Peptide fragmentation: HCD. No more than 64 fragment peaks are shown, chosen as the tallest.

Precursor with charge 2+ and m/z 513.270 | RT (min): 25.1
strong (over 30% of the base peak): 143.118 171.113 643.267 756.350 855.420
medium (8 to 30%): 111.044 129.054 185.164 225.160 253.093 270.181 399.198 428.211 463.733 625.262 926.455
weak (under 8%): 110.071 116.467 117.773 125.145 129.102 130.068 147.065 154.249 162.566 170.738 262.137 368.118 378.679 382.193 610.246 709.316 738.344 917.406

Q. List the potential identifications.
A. VAVLEDHDK
Confidence in the match: probable, 90%

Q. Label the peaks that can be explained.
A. [(262.137, "y2"), (399.198, "y3"), (643.267, "y5"), (756.350, "y6"), (378.679, "y6++"), (855.420, "y7"), (428.211, "y7++"), (926.455, "y8"), (463.733, "y8++"), (171.113, "b2"), (270.181, "b3"), (129.102, "y1-H2O"), (625.262, "y5-H2O"), (738.344, "y6-H2O"), (143.118, "a2"), (253.093, "internal-DH"), (368.118, "internal-DHD"), (110.071, "imm. H")]

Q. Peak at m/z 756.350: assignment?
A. What appears at m/z 756.350 is y6, namely the last 6 residues (LEDHDK), charge 1+.

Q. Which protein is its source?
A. MTOR-associated protein MEAK7 (MEAK7, Q6P9B6), residues 293 to 301.